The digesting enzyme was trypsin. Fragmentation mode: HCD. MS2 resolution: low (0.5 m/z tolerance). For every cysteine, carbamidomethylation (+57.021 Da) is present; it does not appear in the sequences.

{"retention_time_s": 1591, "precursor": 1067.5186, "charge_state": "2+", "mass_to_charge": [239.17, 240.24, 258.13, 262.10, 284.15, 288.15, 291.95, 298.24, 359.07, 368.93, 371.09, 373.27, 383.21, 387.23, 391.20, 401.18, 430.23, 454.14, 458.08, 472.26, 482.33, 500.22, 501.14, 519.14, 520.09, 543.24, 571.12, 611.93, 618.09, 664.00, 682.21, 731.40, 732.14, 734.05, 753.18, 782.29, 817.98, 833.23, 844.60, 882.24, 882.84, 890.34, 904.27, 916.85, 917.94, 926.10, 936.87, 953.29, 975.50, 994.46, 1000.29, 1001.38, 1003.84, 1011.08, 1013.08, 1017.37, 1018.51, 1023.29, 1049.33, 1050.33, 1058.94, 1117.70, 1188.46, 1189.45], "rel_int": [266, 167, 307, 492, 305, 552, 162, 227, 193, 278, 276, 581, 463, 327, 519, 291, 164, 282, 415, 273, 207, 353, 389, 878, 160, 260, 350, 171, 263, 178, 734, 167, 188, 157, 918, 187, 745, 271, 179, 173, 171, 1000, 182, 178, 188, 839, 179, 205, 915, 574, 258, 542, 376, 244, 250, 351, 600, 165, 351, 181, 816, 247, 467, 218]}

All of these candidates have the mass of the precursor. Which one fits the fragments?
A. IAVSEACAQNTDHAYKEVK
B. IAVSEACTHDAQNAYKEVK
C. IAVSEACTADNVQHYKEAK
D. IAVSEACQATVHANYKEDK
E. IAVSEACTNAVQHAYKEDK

(E)

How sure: confident
What each peak is:
y7 890.34
y6 753.18
y17^2 975.50
y4 519.14
y16^2 926.10
y14^2 817.98
y5 682.21
y8 1018.51
b18^2 994.46
y3 391.20
y2 262.10
y10 1188.46
b5 500.22
b10 1017.37
b6 571.12
b3 284.15
b4 371.09
a5 472.26
a6 543.24
y18^2 1011.08
y10 13C 1189.45
y13^2 782.29
b17^2 936.87
y15^2 882.24
y4 13C 520.09